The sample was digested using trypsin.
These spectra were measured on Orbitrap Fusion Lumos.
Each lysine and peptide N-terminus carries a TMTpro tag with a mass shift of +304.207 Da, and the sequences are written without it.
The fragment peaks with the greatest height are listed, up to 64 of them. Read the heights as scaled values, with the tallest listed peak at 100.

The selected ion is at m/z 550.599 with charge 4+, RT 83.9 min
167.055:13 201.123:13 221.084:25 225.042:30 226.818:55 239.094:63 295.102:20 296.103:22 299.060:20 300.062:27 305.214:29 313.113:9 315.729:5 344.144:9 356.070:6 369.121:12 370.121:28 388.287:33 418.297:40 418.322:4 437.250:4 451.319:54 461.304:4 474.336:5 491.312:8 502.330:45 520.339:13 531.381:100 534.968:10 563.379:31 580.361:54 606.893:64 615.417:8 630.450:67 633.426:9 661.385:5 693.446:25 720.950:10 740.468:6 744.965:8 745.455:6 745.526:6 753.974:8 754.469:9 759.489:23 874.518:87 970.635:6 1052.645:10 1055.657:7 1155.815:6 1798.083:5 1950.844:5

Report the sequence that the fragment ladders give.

At charge 4+, a precursor m/z of 550.599 gives a neutral mass of 2198.367 Da.

The y ions, taken from the C-terminus, build up from water plus a proton (19.018):
y1 451.319: +432.301 = K(+304.21)
y2 580.361: +129.042 = E
y3 693.446: +113.085 = L/I
Step from the final y ion to the whole peptide (MH+): 1505.93 = residues left unassigned

The b series goes from the N-terminus, and its starting value is a proton (1.007):
b1 418.297: +417.290 = L/I with the terminal +304.21
b2 531.381: +113.084 = L/I
b3 630.450: +99.069 = V
b4 759.489: +129.039 = E
b5 874.518: +115.029 = D

b 874.518 plus y 693.446 differs from the neutral mass plus two protons by 632.42 = residues left unassigned

The steps fix LLVED(632.42 Da)LEK, where a mass stands for residues that they leave open. L stands for leucine or isoleucine, which have the same mass.

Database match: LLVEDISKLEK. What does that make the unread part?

632.42: ISK(+304.21), 632.418 by calculation
Its calculated mass is 2198.371 Da, and the precursor gives 2198.367.

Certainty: 99%
Fragment assignments:
531.381	b2
874.518	b5
630.450	b3
606.893	y5²⁺
451.319	y1
580.361	y2
502.330	SK-H2O internal
418.297	b1
563.379	y4²⁺
305.214	cleaved tag
693.446	y3
759.489	b4
520.339	SK internal
201.123	IS internal
720.950	y7²⁺
633.426	ISK internal
344.144	VED internal
615.417	ISK-H2O internal
744.965	b8-H2O²⁺
753.974	b8²⁺
745.455	b8-NH3²⁺